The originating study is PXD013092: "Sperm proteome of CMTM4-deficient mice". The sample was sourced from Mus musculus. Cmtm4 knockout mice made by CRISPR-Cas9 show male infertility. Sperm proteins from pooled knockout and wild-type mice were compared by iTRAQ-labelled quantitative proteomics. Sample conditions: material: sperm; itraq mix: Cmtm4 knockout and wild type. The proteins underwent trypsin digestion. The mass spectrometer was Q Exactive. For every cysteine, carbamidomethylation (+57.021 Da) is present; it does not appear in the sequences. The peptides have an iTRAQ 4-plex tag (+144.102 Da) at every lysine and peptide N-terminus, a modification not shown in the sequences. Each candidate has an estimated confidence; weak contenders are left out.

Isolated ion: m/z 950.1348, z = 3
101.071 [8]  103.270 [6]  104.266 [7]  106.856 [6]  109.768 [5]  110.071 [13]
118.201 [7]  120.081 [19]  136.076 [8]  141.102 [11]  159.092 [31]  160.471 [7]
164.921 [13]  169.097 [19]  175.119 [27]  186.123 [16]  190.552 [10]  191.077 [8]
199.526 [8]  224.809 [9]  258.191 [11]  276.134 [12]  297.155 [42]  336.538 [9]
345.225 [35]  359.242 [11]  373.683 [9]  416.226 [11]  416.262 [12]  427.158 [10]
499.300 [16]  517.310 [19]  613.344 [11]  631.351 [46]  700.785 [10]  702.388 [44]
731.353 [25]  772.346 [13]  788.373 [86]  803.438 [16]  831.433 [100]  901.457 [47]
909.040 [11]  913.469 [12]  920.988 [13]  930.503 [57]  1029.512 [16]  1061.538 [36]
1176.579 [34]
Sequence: ITGTNAEVMPAQWEFQIGPCEGIR, 0.99
Modifications: only the fixed ones
Chemical formula: C122[13C]3H194N33[15N]O38S2
Theoretical neutral mass: 2847.3806 Da
Precursor error: +0.7 ppm
Explained intensity: 79%
Backbone bonds with an ion: 16 of 23
Species: Mus musculus
Observed mass: 2847.383 Da
Peak labels:
b7: 831.433
y7: 788.373
b8: 930.503
y8: 901.457
b5: 631.351
b6: 702.388
internal PAQ: 297.155
b9: 1061.538
y3: 345.225
y10: 1176.579
immonium W: 159.092
y1: 175.119
y6: 731.353
internal PA: 169.097
b4: 517.310
immonium F: 120.081
a7: 803.438
b4-H2O: 499.300
y9: 1029.512
b8-NH3: 913.469
b3: 416.262
internal FQ: 276.134
b1: 258.191
internal PA-CO: 141.102
b2: 359.242
b5-H2O: 613.344
immonium Q: 101.071